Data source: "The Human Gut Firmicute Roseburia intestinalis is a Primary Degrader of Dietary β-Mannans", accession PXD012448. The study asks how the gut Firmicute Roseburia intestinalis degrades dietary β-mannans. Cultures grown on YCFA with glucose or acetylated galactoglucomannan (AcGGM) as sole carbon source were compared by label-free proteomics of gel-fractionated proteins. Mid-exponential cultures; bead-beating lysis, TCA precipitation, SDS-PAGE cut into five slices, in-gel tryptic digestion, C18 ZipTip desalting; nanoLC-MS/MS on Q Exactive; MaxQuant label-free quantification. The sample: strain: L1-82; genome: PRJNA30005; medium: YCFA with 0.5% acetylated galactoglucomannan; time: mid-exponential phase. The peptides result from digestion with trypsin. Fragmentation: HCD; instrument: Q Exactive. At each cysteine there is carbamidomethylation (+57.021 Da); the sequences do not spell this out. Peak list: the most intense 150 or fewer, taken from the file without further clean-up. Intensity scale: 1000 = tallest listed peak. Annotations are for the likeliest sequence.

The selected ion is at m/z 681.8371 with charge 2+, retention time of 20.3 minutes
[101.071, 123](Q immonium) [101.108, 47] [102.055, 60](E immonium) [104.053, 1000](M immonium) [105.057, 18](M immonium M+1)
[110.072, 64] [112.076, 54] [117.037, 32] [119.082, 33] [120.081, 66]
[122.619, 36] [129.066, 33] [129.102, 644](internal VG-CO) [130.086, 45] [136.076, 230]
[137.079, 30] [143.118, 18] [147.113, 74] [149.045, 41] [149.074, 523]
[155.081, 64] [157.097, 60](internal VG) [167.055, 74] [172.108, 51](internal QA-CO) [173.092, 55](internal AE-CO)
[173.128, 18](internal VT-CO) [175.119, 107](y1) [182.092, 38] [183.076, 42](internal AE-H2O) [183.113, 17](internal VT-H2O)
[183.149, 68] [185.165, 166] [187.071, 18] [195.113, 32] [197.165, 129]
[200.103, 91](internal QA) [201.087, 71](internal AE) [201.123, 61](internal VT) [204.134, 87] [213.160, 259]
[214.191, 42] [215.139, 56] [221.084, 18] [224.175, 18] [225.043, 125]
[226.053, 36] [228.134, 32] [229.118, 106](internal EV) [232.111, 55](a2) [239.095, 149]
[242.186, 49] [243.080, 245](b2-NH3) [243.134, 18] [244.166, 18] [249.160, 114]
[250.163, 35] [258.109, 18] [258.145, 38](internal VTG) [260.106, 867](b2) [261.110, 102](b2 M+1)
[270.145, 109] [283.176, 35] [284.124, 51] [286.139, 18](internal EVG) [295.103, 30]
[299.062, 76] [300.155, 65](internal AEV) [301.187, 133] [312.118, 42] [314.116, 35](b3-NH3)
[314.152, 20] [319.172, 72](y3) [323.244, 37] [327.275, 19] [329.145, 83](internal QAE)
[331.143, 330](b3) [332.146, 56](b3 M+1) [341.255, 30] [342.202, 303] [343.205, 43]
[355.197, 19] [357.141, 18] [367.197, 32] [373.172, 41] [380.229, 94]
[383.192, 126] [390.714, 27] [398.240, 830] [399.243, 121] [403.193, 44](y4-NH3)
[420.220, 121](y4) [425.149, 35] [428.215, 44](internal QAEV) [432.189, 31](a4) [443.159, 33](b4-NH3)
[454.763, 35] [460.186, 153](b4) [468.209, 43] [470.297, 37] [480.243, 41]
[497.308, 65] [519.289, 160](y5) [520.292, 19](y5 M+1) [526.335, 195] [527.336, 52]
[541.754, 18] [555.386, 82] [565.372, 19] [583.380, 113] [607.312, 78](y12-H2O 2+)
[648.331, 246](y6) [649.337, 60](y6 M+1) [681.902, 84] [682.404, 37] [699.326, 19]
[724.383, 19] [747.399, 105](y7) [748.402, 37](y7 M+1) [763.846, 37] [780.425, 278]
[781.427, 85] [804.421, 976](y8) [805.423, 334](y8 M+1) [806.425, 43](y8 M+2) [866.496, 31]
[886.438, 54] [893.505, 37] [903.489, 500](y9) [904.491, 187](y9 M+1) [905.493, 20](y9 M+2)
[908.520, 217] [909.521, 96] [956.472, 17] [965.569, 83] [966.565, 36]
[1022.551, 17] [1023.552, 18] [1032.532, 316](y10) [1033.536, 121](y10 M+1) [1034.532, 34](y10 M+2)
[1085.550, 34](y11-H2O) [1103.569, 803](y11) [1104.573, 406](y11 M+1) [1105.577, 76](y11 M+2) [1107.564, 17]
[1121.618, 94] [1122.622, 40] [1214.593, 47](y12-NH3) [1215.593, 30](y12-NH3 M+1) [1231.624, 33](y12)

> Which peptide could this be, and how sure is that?
MQAEVGVEVTGSR (very high)

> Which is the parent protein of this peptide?
Uncharacterized protein (RIL182_01314, C7GCS0), residues 107 to 119.